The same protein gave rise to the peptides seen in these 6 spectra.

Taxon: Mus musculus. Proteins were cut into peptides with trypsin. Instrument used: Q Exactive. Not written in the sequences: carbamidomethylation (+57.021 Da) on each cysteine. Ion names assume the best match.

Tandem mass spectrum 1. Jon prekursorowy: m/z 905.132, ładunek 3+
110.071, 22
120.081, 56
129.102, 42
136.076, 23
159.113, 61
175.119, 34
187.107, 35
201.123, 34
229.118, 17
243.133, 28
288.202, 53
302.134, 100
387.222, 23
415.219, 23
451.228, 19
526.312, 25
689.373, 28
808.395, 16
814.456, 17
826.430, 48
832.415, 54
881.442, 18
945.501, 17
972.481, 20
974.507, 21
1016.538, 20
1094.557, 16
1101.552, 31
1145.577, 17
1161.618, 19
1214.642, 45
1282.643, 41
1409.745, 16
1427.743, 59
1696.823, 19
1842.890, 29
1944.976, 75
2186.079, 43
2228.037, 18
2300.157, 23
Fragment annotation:
| m/z | ion |
|---|---|
| 175.119 | y1 +R |
| 288.202 | y2 +L |
| 526.312 | y4 +HT |
| 689.373 | y5 +Y |
| 826.430 | y6 +H |
| 1101.552 | y8 +QF |
| 1214.642 | y9 +L |
| 1842.890 | y14 |
| 972.481 | y15²⁺ +T |
| 2186.079 | y17 +EL |
| 187.107 | b2 +SV |
| 302.134 | b3 +D |
| 415.219 | b4 +I |
| 1696.823 | y13-NH3 |
| 159.113 | a2 |
| 387.222 | a4 |
| 201.123 | internal-DI-CO |
| 229.118 | internal-DI |
| 243.133 | internal-LE |
| 110.071 | imm(H) |
| 120.081 | imm(F) |
| 136.076 | imm(Y) |
Call: SVDILELTEQEELLQFHYHTLR
Posterior probability: 0.99
Next best: none

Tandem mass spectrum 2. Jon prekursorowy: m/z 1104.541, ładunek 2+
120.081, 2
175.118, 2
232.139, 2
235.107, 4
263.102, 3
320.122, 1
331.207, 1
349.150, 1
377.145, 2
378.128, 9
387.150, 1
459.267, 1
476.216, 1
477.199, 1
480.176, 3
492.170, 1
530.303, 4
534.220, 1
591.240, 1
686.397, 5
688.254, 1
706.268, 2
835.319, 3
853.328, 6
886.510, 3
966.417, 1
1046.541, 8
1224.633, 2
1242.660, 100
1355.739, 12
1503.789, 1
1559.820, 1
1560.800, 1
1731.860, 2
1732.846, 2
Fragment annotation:
| m/z | ion |
|---|---|
| 175.118 | y1 +R |
| 232.139 | y2 +G |
| 331.207 | y3 +V |
| 459.267 | y4 +Q |
| 530.303 | y5 +A |
| 686.397 | y7 +GV |
| 886.510 | y9 +SL |
| 1046.541 | y10 +C |
| 1242.660 | y12 +PV |
| 1355.739 | y13 +I |
| 1559.820 | y15 +GF |
| 1731.860 | y17 +GD |
| 263.102 | b2 +DF |
| 378.128 | b3 +D |
| 477.199 | b4 +V |
| 534.220 | b5 +G |
| 706.268 | b7 +DG |
| 853.328 | b8 +F |
| 966.417 | b9 +I |
| 1224.633 | y12-H2O |
| 688.254 | b7-H2O |
| 835.319 | b8-H2O |
| 235.107 | a2 |
| 320.122 | internal-DGF |
| 377.145 | internal-GDGF |
| 387.150 | internal-DVGD |
| 120.081 | imm(F) |
Call: DFDVGDGFIPVCSLGVAQVGR
Posterior probability: 0.99
Next best: none

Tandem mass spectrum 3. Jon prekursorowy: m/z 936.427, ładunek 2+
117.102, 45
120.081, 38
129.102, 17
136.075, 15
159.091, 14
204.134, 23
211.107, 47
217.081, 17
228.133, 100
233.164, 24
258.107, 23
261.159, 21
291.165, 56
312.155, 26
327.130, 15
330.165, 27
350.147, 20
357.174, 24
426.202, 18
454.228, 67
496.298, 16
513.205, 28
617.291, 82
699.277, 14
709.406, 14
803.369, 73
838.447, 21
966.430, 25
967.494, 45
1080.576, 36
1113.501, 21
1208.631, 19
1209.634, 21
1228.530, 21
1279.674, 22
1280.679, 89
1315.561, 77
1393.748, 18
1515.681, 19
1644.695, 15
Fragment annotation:
| m/z | ion |
|---|---|
| 204.134 | y2 +GK |
| 291.165 | y3 +S |
| 454.228 | y4 +Y |
| 617.291 | y5 +Y |
| 803.369 | y6 +W |
| 966.430 | y7 +Y |
| 1113.501 | y8 +F |
| 1228.530 | y9 +D |
| 1315.561 | y10 +S |
| 1515.681 | y12 +SI |
| 228.133 | b2 +VQ |
| 357.174 | b3 +E |
| 129.102 | y1-H2O |
| 211.107 | b2-NH3 |
| 426.202 | b4-H2O |
| 217.081 | internal-ES |
| 258.107 | internal-QE |
| 312.155 | internal-ESI-H2O |
| 330.165 | internal-ESI |
| 350.147 | internal-YW |
| 120.081 | imm(F) |
| 136.075 | imm(Y) |
| 159.091 | imm(W) |
Call: VQESISDFYWYYSGK
Posterior probability: 0.99
Next best: none
Apparently also in the isolation window: FLSELAQLEENVHLAR, charge 2, m/z 935.00; its peaks: b2 261.159, y4 496.298, y6 709.406, y7 838.447, y8 967.494, y9 1080.576, y10 1208.631, y11 1279.674

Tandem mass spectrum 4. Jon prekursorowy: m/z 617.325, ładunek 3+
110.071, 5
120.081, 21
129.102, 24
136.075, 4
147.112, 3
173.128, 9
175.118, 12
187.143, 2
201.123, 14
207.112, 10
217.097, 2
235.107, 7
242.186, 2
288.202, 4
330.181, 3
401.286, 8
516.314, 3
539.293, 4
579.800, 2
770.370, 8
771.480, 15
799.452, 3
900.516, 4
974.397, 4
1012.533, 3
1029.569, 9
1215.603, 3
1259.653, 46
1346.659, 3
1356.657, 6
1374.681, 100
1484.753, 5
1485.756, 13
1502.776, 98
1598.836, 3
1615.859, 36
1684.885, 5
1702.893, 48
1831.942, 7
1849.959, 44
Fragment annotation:
| m/z | ion |
|---|---|
| 175.118 | y1 +R |
| 288.202 | y2 +I |
| 401.286 | y3 +I |
| 516.314 | y4 +D |
| 771.480 | y6 +VR |
| 900.516 | y7 +E |
| 1029.569 | y8 +E |
| 1259.653 | y10 +TE |
| 1374.681 | y11 +D |
| 1502.776 | y12 +K |
| 1615.859 | y13 +L |
| 539.293 | y13³⁺ |
| 1702.893 | y14 +S |
| 235.107 | b2 +FS |
| 1012.533 | y8-NH3 |
| 1484.753 | y12-H2O |
| 1485.756 | y12-NH3 |
| 1598.836 | y13-NH3 |
| 1684.885 | y14-H2O |
| 217.097 | b2-H2O |
| 330.181 | b3-H2O |
| 207.112 | a2 |
| 1849.959 | precursor |
| 173.128 | internal-SL-CO |
| 201.123 | internal-SL |
| 242.186 | internal-LK |
| 120.081 | imm(F) |
Call: FSLKDTEEEVRDIIR
Posterior probability: 0.99
Next best: none

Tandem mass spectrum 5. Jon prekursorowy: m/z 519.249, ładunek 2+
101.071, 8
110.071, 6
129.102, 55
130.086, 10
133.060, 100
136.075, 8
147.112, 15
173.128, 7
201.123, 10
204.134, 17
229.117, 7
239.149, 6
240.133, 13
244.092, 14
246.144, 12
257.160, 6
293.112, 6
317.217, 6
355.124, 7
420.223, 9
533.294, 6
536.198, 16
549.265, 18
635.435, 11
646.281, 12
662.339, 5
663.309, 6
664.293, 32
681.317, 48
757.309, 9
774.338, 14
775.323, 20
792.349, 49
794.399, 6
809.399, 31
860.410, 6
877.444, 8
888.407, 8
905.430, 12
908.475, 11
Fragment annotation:
| m/z | ion |
|---|---|
| 133.060 | y1 +N |
| 246.144 | y2 +L |
| 257.160 | b2 +KQ |
| 420.223 | b3 +Y |
| 549.265 | b4 +E |
| 664.293 | b5 +D |
| 792.349 | b6 +Q |
| 905.430 | b7 +L |
| 229.117 | y2-NH3 |
| 239.149 | b2-H2O |
| 240.133 | b2-NH3 |
| 646.281 | b5-H2O |
| 774.338 | b6-H2O |
| 775.323 | b6-NH3 |
| 888.407 | b7-NH3 |
| 877.444 | a7 |
| 244.092 | internal-DQ |
| 293.112 | internal-YE |
| 536.198 | internal-QYED |
| 101.071 | imm(Q) |
| 136.075 | imm(Y) |
Call: KQYEDQLN
Posterior probability: 0.99
Next best: none

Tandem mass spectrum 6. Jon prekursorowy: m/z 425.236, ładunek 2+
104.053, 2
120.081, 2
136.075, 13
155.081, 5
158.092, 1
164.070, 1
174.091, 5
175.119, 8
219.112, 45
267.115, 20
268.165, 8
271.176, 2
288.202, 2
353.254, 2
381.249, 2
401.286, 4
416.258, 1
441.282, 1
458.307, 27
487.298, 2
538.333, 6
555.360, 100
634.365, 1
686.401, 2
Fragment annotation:
| m/z | ion |
|---|---|
| 175.119 | y1 +R |
| 288.202 | y2 +L |
| 401.286 | y3 +L |
| 458.307 | y4 +G |
| 555.360 | y5 +P |
| 686.401 | y6 +M |
| 158.092 | y1-NH3 |
| 271.176 | y2-NH3 |
| 441.282 | y4-NH3 |
| 538.333 | y5-NH3 |
| 267.115 | a2 |
| 155.081 | internal-PG |
| 268.165 | internal-PGL |
| 381.249 | internal-PGLL |
| 104.053 | imm(M) |
| 136.075 | imm(Y) |
Call: YMPGLLR
Posterior probability: 0.99
Next best: none

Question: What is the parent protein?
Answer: Ryanodine receptor 2 (Ryr2, E9Q401).